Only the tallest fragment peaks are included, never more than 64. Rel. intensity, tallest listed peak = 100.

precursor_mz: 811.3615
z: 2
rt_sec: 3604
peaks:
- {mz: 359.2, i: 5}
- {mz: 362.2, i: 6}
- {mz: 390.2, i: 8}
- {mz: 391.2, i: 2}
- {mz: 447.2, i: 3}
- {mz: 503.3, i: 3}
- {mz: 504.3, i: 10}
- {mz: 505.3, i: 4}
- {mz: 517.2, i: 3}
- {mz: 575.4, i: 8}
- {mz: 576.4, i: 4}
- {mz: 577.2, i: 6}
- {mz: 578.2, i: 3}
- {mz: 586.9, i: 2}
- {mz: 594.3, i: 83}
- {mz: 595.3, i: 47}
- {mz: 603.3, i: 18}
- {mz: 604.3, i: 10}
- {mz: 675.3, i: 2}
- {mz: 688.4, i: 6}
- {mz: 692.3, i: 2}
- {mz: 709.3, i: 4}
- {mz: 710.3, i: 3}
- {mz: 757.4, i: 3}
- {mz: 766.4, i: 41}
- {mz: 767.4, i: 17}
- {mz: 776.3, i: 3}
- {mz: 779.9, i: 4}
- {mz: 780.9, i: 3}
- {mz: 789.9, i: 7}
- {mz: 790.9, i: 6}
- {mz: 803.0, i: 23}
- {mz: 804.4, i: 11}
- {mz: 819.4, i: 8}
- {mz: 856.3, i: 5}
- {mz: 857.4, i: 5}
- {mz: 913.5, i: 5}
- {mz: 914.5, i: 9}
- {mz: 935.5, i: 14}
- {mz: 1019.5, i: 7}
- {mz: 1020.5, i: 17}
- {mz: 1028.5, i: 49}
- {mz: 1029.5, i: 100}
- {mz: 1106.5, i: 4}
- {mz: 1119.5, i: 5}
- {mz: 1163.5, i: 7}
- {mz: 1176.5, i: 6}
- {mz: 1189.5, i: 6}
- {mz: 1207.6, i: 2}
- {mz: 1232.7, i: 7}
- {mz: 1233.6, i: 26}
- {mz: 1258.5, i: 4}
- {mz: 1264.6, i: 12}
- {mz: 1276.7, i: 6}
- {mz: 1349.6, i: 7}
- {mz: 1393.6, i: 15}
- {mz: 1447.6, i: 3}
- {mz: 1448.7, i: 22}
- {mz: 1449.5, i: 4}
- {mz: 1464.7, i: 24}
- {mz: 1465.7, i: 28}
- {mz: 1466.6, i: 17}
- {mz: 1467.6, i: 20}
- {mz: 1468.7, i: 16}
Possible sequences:
  [TMT6plex]-C[Carbamidomethyl]GGVYFDC[Carbamidomethyl]C[Carbamidomethyl]VR, secure
Modifications: a TMT 6/10/11-plex tag on the N-terminus, carbamidomethylation on C1, carbamidomethylation on C8 and carbamidomethylation on C9; Elemental formula: C65[13C]4H105N18[15N]O20S3; Monoisotopic mass: 1620.7050 Da; Precursor error: +2.1 ppm; Share of listed intensity explained: 35%; Bonds covered: 8 of 10; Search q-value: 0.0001; Organism: Homo sapiens; Measured neutral mass: 1620.708 Da
Fragment matches: 362.2: a1, 390.2: b1, 391.2: b1 13C, 447.2: b2, 504.3: b3, 505.3: b3 13C, 575.4: a4, 577.2: y4-NH3, 578.2: y4-NH3 13C, 594.3: y4, 603.3: b4, 692.3: y5-NH3, 709.3: y5, 766.4: b5, 767.4: b5 13C, 856.3: y6, 913.5: b6, 1019.5: y7, 1028.5: b7, 1232.7: y10, 1447.6: b10

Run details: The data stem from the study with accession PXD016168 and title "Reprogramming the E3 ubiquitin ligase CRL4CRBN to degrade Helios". Source species: Homo sapiens. The sample: run type: fraction series; strain: Jurkat; material: cells; health: T-cell acute lymphoblastic leukemia cell line; time: 4 hours; tmt channels: vehicle (DMSO) x3, ALV1 1 µM, ALV2 1 µM; fraction: 8. Enzymatic digestion was performed using trypsin. Fragment spectra were generated by CID and measured on Orbitrap Fusion Lumos. Expect fragment mass errors of up to 0.5 m/z.